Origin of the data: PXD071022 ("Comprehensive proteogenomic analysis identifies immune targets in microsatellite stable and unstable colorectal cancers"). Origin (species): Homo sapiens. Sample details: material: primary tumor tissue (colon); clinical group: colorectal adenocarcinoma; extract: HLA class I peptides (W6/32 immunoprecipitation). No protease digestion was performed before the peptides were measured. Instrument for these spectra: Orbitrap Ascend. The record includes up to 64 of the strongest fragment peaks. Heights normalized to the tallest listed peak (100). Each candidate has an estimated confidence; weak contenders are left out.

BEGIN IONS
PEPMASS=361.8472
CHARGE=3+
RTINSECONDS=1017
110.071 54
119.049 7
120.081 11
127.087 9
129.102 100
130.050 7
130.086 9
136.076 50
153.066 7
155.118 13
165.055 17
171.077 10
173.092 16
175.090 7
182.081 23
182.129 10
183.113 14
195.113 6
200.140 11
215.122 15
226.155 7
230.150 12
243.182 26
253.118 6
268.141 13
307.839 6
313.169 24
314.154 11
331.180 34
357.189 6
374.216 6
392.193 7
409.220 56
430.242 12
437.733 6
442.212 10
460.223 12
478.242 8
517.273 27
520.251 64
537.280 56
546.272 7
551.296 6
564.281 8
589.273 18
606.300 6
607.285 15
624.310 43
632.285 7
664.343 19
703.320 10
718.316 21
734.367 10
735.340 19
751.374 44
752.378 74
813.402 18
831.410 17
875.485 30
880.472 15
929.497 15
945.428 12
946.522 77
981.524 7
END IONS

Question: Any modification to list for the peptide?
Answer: No.

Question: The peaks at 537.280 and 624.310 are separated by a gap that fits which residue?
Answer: Observed difference: 87.030. Matching residue: serine (S). Residue mass: 87.032.

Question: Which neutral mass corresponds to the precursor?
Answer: Subtract 1.00728 from the m/z and multiply the result by 3: 1082.520 Da.

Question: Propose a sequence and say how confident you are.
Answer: {"KAMESQRAY": "very high, 99%"}

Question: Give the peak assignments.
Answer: 136.076 = imm. Y, 182.081 = y1, 182.129 = b2-H2O, 183.113 = b2-NH3, 200.140 = b2, 253.118 = y2, 313.169 = b3-H2O, 314.154 = b3-NH3, 331.180 = b3, 392.193 = y3-NH3, 409.220 = y3, 442.212 = b4-H2O, 460.223 = b4, 520.251 = y4-NH3, 537.280 = y4, 606.300 = y5-H2O, 607.285 = y5-NH3, 624.310 = y5, 735.340 = y6-H2O, 813.402 = b7-H2O, 831.410 = b7